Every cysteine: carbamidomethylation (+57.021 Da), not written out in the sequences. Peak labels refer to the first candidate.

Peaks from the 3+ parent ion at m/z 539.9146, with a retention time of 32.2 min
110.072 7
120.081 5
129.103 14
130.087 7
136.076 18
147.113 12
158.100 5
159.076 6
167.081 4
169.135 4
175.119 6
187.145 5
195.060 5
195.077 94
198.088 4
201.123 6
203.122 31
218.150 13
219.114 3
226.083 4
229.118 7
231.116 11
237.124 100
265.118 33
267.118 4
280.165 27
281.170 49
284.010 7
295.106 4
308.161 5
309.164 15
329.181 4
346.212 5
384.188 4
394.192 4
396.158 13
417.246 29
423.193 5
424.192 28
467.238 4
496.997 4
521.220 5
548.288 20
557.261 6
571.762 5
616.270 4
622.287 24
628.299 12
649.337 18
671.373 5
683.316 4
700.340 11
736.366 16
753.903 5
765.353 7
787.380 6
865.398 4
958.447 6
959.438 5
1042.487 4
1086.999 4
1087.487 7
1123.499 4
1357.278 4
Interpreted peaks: 147.113: y1 +K, 218.150: y2 +A, 346.212: y3 +Q, 417.246: y4 +A, 548.288: y5 +M, 649.337: y6 +T, 736.366: y7 +S, 1123.499: y12, 265.118: b2 +TY, 396.158: b3 +M, 129.103: y1-H2O, 130.087: y1-NH3, 201.123: y2-NH3, 329.181: y3-NH3, 237.124: a2, 136.076: immonium Y
Match: TYMVEGGGSSTMAQAK (confidence 0.99)
Mods: none; Molecular formula: C66H108N18O25S2; Explained intensity: 39%; Bond coverage: 10 of 15; Taxon: Homo sapiens; Residues whose order the peaks leave open: T1-Y2, E5-S9

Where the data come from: Sample origin: Homo sapiens. Acquired with HCD fragmentation.